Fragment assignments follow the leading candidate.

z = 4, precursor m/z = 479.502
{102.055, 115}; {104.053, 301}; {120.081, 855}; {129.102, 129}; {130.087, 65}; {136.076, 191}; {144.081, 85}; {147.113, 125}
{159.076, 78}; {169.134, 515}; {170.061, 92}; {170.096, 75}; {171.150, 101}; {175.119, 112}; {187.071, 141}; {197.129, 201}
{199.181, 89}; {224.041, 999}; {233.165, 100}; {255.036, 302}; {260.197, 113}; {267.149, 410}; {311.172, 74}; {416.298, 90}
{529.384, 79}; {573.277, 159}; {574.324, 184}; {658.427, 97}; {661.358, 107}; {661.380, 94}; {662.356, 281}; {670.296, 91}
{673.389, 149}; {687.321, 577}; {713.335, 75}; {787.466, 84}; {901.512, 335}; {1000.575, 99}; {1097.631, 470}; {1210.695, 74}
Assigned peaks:
- 147.113: y1 +K
- 416.298: y3 +LR
- 529.384: y4 +I
- 658.427: y5 +E
- 787.466: y6 +E
- 901.512: y7 +N
- 1000.575: y8 +V
- 1097.631: y9 +P
- 573.277: b4
- 687.321: b5 +N
- 129.102: y1-H2O
- 130.087: y1-NH3
- 670.296: b5-NH3
- 311.172: internal-PVN
- 102.055: E immonium
- 104.053: M immonium
Putative peptide: WRTENMPVNEEILRK, high, 99%
Mods: none | Molecular formula: C83H135N25O25S | Source protein: Uroporphyrinogen-III C-methyltransferase (nasF, P42437) | Location: 287-301 | Organism: Bacillus subtilis | Precursor neutral mass: 1913.979 Da

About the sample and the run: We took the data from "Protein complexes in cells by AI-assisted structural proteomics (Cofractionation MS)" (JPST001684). Species of origin: Bacillus subtilis subsp. subtilis str. 168. Experimental condition: strain: 168. The proteins underwent trypsin digestion. Measured on Q Exactive.